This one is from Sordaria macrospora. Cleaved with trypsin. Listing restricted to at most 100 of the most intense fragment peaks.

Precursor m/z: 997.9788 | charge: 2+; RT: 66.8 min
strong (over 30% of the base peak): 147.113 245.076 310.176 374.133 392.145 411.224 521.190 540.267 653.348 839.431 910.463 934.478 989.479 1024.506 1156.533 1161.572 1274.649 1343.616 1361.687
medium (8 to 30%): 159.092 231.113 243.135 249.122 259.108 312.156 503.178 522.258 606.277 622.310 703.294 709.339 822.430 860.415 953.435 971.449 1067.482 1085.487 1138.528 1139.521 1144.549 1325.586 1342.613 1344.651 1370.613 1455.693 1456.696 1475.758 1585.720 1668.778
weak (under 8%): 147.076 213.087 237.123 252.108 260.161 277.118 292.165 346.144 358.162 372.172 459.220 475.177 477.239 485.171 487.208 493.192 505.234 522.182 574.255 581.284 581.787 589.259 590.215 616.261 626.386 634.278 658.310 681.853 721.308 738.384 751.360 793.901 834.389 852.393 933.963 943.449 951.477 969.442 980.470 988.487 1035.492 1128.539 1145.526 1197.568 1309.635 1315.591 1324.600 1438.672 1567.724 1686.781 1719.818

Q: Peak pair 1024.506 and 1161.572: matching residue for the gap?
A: Delta = 137.066; match: histidine (H) (residue mass 137.059).

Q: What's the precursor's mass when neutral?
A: 1993.943 Da; that is (m/z − 1.00728) times 2.

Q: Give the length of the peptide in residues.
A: Length: 16 residues.

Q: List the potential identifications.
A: EFDEISLHNAWIETYK
Confidence: 99%

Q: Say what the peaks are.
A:
| m/z | ion |
|---|---|
| 147.113 | y1 |
| 159.092 | imm. W |
| 243.135 | internal EI |
| 245.076 | internal DE |
| 249.122 | a2 |
| 252.108 | internal HN |
| 259.108 | b2-18 |
| 277.118 | b2 |
| 292.165 | y2-18 |
| 310.176 | y2 |
| 358.162 | internal DEI |
| 374.133 | b3-18 |
| 392.145 | b3 |
| 411.224 | y3 |
| 493.192 | a4 |
| 503.178 | b4-18 |
| 521.190 | b4 |
| 522.258 | y4-18 |
| 540.267 | y4 |
| 581.284 | y9(2+) |
| 606.277 | a5 |
| 616.261 | b5-18 |
| 634.278 | b5 |
| 653.348 | y5 |
| 703.294 | b6-18 |
| 721.308 | b6 |
| 793.901 | y13-17(2+) |
| 834.389 | b7 |
| 839.431 | y6 |
| 910.463 | y7 |
| 943.449 | a8 |
| 953.435 | b8-18 |
| 971.449 | b8 |
| 989.479 | precursor-17(2+) |
| 1024.506 | y8 |
| 1067.482 | b9-18 |
| 1085.487 | b9 |
| 1128.539 | a10 |
| 1138.528 | b10-18 |
| 1144.549 | y9-17 |
| 1156.533 | b10 |
| 1161.572 | y9 |
| 1274.649 | y10 |
| 1324.600 | b11-18 |
| 1325.586 | b11-17 |
| 1342.613 | b11 |
| 1343.616 | b11 M+1 |
| 1344.651 | y11-17 |
| 1361.687 | y11 |
| 1438.672 | b12-17 |
| 1455.693 | b12 |
| 1456.696 | b12 M+1 |
| 1567.724 | b13-17 |

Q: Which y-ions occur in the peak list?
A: y1, y2, y3, y4, y5, y6, y7, y8, y9, y10 and y11.

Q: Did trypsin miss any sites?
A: No missed cleavages.

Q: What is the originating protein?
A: Uncharacterized protein (SMACR_07760, A0A8S8ZPT6), residues 80 to 95.